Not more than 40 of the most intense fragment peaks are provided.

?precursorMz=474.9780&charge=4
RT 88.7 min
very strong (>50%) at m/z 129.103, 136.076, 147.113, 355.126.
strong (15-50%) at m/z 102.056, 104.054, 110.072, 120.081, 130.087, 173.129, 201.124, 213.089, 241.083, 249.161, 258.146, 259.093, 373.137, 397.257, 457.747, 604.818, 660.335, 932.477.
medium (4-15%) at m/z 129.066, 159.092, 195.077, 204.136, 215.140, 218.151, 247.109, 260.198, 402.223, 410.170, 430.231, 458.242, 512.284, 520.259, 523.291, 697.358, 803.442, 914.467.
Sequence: EENMGQYIEYKDHIK
Reliability: very high
Mods: none; Chemical formula: C83H125N21O28S; Monoisotopic mass: 1895.8724 Da; Share of listed intensity explained: 68%; Protein's organism: Homo sapiens
Fragment ions:
102.056 → a1+
104.054 → imm(M)
110.072 → imm(H)
129.103 → y1-H2O+
130.087 → y1-NH3+
136.076 → imm(Y)
147.113 → y1+
241.083 → b2-H2O+
259.093 → b2+
260.198 → y2+
355.126 → b3-H2O+
373.137 → b3+
397.257 → y3+
402.223 → y6++
457.747 → y7-H2O++
512.284 → y4+
523.291 → y8++
604.818 → y9++
660.335 → y10-NH3++
697.358 → y11++
803.442 → y6+
914.467 → y7-H2O+
932.477 → y7+

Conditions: This one is from Homo sapiens. The sample: method: Q Exactive, LC-MS/MS. Proteolysis was carried out with trypsin. The fragmentation method was HCD.